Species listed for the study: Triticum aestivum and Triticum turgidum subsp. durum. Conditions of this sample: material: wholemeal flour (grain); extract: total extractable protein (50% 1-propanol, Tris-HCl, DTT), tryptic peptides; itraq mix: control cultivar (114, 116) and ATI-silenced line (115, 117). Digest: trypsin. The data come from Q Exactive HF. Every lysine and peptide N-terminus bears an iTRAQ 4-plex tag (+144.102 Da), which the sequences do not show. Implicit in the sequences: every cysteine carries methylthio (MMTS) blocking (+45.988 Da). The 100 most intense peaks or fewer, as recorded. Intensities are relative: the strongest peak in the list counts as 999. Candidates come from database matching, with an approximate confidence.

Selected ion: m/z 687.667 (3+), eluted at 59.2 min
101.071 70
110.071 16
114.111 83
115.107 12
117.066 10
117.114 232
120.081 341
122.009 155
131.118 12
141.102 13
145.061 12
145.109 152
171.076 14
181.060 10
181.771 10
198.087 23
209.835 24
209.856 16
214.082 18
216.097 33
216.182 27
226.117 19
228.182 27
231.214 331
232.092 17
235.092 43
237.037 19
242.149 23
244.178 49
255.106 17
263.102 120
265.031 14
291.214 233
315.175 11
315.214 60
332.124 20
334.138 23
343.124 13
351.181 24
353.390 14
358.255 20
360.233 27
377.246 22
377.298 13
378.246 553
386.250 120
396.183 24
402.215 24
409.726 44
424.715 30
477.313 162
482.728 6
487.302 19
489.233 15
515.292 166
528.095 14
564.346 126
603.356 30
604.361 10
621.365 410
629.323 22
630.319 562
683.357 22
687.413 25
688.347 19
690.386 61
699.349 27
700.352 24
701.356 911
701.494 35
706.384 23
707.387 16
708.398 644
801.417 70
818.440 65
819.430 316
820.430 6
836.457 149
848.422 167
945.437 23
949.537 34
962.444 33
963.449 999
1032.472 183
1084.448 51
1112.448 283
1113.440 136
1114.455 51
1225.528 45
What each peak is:
291.21  y1
378.25  y2
477.31  y3
564.35  y4
621.37  y5
708.40  y6
836.46  y7
949.54  y8
244.18  b1
315.21  b2
386.25  b3
515.29  b4
630.32  b5
701.36  b6
848.42  b7
963.45  b8
1112.45  b9
1225.53  b10
360.23  y2-H2O
603.36  y5-H2O
690.39  y6-H2O
818.44  y7-H2O
819.43  y7-NH3
409.73  y7-H2O²⁺
945.44  b8-H2O
216.18  a1
358.26  a3
820.43  a7
1084.45  a9
117.07  int(SG-CO)
145.06  int(SG)
198.09  int(QS-H2O)
214.08  int(SGS-H2O)
216.10  int(QS)
232.09  int(SGS)
237.04  int(DC-CO)
242.15  int(LQ)
263.10  int(FD)
265.03  int(DC)
334.14  int(DAF)
101.07  imm. Q
120.08  imm. F
145.11  whole tag
114.11  reporter ion
115.11  reporter ion
117.11  reporter ion
604.36  y5-H2O+i
Best match: VAAEDAFDCLQSGSVSK [firm]
Modified residues: only the fixed ones; Elemental formula: C81[13C]6H141N21[15N]2O30S2; Theoretical neutral mass: 2059.9798 Da; Backbone bonds with an ion: 16 of 16; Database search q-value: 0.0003; Precursor neutral mass: 2059.979 Da; Order not fixed by the main ion series: none